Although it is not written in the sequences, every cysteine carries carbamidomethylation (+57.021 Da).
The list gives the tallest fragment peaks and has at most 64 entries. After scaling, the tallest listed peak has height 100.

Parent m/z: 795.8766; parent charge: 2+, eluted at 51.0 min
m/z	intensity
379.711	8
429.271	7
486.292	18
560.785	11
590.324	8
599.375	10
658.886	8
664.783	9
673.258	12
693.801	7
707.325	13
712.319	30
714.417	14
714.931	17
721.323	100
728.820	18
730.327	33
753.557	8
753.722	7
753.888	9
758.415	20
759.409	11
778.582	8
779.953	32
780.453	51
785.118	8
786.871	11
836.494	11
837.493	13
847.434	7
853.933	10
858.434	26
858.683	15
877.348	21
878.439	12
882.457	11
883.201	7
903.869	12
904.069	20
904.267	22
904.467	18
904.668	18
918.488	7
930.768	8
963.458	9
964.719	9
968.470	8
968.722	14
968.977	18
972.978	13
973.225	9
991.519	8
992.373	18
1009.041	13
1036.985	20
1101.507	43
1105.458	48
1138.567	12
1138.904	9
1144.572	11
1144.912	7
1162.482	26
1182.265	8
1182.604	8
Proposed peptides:
1. HESDGFGFDLGPSIL (prob. 85%)
2. anything else (prob. 15%)
Mods: none | Mass error: +1.5 ppm | Matched intensity: 31% | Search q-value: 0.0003 | Species: Staphylococcus aureus | Measured neutral mass: 1589.739 Da | Order not fixed by the main ion series: H1-F6, G7-F8, P12-I14
Ions assigned:
429.271 → y4
486.292 → y5
599.375 → y6
664.783 → b13-18^2
673.258 → b6
721.323 → b14-18^2
730.327 → b14^2
786.871 → p-18^2
877.348 → b8
918.488 → y9
992.373 → b9
1105.458 → b10
1162.482 → b11

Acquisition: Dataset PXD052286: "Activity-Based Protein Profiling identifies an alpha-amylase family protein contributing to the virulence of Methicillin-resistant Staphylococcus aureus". Source species: Staphylococcus aureus. The sample: strain: USA300 JE2; material: cells; medium: tryptic soy agar with 100 mM MgCl2; time: 24 h growth; extract: streptavidin enrichment of probe-labelled proteins. Protease: trypsin. Run on LTQ Orbitrap, fragmented with CID.